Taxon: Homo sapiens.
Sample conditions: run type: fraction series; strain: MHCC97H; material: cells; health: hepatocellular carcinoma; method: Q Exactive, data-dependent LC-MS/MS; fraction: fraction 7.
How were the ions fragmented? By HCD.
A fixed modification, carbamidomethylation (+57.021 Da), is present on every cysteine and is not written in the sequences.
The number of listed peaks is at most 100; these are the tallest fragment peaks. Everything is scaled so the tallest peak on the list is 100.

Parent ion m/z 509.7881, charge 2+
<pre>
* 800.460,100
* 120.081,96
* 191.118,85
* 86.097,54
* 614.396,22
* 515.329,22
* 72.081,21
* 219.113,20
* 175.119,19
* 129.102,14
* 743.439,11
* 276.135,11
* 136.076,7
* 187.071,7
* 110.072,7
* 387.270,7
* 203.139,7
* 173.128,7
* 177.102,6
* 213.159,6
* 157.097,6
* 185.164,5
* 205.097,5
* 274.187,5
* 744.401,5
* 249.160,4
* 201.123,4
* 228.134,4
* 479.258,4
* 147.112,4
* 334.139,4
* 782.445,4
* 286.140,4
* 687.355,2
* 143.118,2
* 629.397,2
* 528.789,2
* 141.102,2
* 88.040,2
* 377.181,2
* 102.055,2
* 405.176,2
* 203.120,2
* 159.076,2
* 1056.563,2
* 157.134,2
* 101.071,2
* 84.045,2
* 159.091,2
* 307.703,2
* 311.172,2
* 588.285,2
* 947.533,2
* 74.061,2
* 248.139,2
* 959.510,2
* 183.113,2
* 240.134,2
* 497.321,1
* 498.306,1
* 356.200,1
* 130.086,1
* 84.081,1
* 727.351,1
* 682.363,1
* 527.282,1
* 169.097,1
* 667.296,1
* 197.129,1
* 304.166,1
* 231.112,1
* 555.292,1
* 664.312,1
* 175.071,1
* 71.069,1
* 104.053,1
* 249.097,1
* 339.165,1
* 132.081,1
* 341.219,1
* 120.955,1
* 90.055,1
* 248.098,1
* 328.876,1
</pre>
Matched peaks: 175.119 is y1 | 274.187 is y2 | 387.270 is y3 | 515.329 is y4 | 614.396 is y5 | 307.703 is y5^2+ | 743.439 is y6 | 800.460 is y7 | 947.533 is y8 | 219.113 is b2 | 276.135 is b3 | 405.176 is b4 | 497.321 is y4-18 | 498.306 is y4-17 | 782.445 is y7-18 | 191.118 is a2 | 248.139 is a3 | 377.181 is a4 | 159.076 is internal GE-28 | 177.102 is internal FG-28 | 185.164 is internal LV-28 | 187.071 is internal GE | 205.097 is internal FG | 213.159 is internal LV | 228.134 is internal VQ | 286.140 is internal GEV | 334.139 is internal FGE | 341.219 is internal VQL | 72.081 is immonium V | 84.045 is immonium E-18 | 86.097 is immonium L/I | 101.071 is immonium Q | 102.055 is immonium E | 120.081 is immonium F
Rank 1: AFGEVQLVR, very high
Modifications: none | Elemental formula: C46H75N13O13 | Calculated mass: 1017.5607 Da | Precursor error: +0.9 ppm | Share of listed intensity explained: 81% | Stretches of unproven order: none